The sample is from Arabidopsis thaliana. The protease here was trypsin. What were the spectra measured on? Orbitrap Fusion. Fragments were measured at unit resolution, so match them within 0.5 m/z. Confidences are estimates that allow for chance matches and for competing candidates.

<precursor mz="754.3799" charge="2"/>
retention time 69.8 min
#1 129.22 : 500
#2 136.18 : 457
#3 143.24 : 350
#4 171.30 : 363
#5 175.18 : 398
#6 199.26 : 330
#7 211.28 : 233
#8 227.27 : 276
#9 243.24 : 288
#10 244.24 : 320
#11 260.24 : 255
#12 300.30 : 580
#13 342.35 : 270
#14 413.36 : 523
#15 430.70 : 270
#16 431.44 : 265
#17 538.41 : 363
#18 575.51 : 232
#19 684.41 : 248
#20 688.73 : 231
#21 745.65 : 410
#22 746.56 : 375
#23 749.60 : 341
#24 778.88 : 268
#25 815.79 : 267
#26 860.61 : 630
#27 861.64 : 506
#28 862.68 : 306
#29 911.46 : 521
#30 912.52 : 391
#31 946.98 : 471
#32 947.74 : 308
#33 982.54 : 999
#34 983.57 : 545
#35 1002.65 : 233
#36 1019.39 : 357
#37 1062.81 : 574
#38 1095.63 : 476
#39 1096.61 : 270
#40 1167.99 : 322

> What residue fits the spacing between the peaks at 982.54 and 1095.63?
The two peaks differ by 113.09; this matches leucine or isoleucine (L/I), residue mass 113.08.

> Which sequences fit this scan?
GIELIASENFVC[Carbamidomethyl]R - 99%

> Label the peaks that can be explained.
175.18: y1, 911.46: y7, 982.54: y8, 1095.63: y9, 171.30: b2, 300.30: b3, 413.36: b4, 684.41: b7, 143.24: a2, 745.65: prec-H2O++, 912.52: y7 isotope, 983.57: y8 isotope, 1096.61: y9 isotope